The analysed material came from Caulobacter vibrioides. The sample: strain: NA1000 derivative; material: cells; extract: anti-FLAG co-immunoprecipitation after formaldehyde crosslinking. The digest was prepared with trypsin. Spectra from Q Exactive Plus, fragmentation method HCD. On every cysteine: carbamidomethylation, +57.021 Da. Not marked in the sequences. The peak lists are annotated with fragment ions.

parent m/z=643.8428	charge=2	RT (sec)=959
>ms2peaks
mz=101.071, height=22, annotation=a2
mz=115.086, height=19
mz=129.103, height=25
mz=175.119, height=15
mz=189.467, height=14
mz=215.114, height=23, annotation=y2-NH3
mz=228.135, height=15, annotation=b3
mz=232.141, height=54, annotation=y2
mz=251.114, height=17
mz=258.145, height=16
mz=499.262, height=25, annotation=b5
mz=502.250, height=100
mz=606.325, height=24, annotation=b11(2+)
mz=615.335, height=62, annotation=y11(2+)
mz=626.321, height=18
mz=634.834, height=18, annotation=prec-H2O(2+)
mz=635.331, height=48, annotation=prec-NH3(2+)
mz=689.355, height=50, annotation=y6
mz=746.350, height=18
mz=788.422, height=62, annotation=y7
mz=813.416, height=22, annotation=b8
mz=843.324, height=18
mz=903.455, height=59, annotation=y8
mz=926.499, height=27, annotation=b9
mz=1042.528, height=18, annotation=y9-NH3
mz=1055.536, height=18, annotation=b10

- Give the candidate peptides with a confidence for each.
  GAVRDVSQIERG, 99%

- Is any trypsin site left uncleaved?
  2 in total, after R4 and R11.

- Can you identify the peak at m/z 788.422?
  Peak m/z 788.422 -> y7: the last 7 residues (VSQIERG), charge 1+.

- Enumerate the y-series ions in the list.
  y2, y6, y7, y8 and y11.